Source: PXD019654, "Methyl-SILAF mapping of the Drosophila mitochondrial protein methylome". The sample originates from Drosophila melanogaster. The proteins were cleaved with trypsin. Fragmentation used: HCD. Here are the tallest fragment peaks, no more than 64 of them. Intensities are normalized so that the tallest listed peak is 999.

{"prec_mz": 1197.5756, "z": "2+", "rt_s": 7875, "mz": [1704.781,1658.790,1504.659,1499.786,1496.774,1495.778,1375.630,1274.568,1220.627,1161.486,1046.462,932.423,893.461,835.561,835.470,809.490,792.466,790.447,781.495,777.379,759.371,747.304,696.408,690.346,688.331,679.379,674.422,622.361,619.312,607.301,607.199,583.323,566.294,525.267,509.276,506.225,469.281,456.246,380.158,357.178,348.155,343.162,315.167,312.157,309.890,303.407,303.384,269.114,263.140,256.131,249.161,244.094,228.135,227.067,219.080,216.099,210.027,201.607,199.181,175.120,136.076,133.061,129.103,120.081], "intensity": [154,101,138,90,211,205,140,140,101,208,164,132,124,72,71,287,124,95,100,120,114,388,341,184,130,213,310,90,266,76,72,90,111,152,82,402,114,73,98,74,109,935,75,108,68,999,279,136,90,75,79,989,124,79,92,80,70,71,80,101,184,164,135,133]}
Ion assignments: 269.114 -> y2 +SY | 747.304 -> y6 | 932.423 -> y8 +GK | 1046.462 -> y9 +N | 1161.486 -> y10 +D | 1274.568 -> y11 +L | 1375.630 -> y12 +T | 1504.659 -> y13 +E | 1704.781 -> y15 +SL | 244.094 -> b2 +DQ | 343.162 -> b3 +V | 506.225 -> b4 +Y | 619.312 -> b5 +L | 690.346 -> b6 +A | 777.379 -> b7 +S | 227.067 -> b2-NH3 | 759.371 -> b7-H2O | 216.099 -> a2 | 315.167 -> a3 | 219.080 -> int. SM | 228.135 -> int. QV | 263.140 -> int. VY | 348.155 -> int. PYS | 136.076 -> Imm-Y
Call: DQVYLASLETLDNGKPYSMSY 90%
Modifications: none; Formula: C106H160N24O37S; Error: +11.3 ppm; Matched intensity: 48%; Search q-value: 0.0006; Neutral mass: 2393.137 Da; Residues the ladder does not order: D1-Q2, G14-K15, P16-M19, S20-Y21